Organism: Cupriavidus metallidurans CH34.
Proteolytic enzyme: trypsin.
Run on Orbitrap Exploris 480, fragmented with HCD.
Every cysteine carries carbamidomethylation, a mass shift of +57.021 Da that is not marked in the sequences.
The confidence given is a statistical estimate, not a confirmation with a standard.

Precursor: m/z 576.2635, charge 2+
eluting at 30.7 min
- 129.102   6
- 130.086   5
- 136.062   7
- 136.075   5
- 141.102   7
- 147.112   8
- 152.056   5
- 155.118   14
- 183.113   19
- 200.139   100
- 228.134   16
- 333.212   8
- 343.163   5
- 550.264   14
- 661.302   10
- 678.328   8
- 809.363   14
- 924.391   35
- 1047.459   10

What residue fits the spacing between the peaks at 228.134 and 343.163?
Observed difference: 115.029. Matching residue: aspartate (D). Residue mass: 115.027.

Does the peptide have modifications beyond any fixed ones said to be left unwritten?
No modification to report.

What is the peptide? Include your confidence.
NIDMQGCSVK
Conf.: almost certain

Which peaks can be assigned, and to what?
- 147.112: y1
- 333.212: y3
- 550.264: y5
- 678.328: y6
- 809.363: y7
- 924.391: y8
- 228.134: b2
- 343.163: b3
- 129.102: y1-H2O
- 130.086: y1-NH3
- 661.302: y6-NH3
- 200.139: a2

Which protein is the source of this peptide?
Glutamine synthetase (glnA, Q1LLN5), residues 144 to 153.